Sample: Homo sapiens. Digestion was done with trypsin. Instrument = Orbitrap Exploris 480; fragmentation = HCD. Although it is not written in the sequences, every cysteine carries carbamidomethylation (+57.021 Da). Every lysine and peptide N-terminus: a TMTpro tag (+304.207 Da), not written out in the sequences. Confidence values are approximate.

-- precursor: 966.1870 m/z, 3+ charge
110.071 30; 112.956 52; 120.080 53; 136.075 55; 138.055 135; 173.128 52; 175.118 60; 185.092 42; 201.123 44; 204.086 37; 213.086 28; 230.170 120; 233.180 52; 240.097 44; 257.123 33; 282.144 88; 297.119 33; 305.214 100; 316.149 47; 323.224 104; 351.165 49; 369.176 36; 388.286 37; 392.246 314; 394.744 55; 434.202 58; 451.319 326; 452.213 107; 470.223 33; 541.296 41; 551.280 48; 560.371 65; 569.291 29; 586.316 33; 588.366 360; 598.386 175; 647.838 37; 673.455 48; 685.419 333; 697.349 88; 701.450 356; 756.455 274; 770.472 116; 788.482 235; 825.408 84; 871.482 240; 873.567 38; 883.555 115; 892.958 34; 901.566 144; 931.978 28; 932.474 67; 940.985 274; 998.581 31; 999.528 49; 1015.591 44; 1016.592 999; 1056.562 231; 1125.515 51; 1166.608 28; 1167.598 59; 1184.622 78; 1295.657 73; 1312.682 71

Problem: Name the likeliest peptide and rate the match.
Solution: SPVISIDPPSSTVQQGQDASFK (confident)

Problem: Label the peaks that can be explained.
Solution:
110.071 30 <?>; 112.956 52 <?>; 120.080 53 <imm(F)>; 136.075 55 <?>; 138.055 135 <?>; 173.128 52 <int IS-CO>; 175.118 60 <?>; 185.092 42 <int PS>; 201.123 44 <int IS>; 204.086 37 <?>; 213.086 28 <int DP>; 230.170 120 <?>; 233.180 52 <?>; 240.097 44 <?>; 257.123 33 <int QQ>; 282.144 88 <int PPS>; 297.119 33 <?>; 305.214 100 <intact tag>; 316.149 47 <int SID>; 323.224 104 <?>; 351.165 49 <?>; 369.176 36 <int PPSS>; 388.286 37 <?>; 392.246 314 <b1>; 394.744 55 <?>; 434.202 58 <?>; 451.319 326 <y1>; 452.213 107 <?>; 470.223 33 <int PPSST>; 541.296 41 <?>; 551.280 48 <?>; 560.371 65 <a3>; 569.291 29 <int PPSSTV>; 586.316 33 <?>; 588.366 360 <b3>; 598.386 175 <y2>; 647.838 37 <y9-H2O++>; 673.455 48 <a4>; 685.419 333 <y3>; 697.349 88 <?>; 701.450 356 <b4>; 756.455 274 <y4>; 770.472 116 <b5-H2O>; 788.482 235 <b5>; 825.408 84 <?>; 871.482 240 <y5>; 873.567 38 <a6>; 883.555 115 <b6-H2O>; 892.958 34 <?>; 901.566 144 <b6>; 931.978 28 <y15-H2O++>; 932.474 67 <y15-NH3++>; 940.985 274 <y15++>; 998.581 31 <b7-H2O>; 999.528 49 <?>; 1015.591 44 <?>; 1016.592 999 <b7>; 1056.562 231 <y7>; 1125.515 51 <?>; 1166.608 28 <y8-H2O>; 1167.598 59 <y8-NH3>; 1184.622 78 <y8>; 1295.657 73 <y9-NH3>; 1312.682 71 <y9>

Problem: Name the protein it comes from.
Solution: Basement membrane-specific heparan sulfate proteoglycan core protein (HSPG2, P98160), residues 3021 to 3042.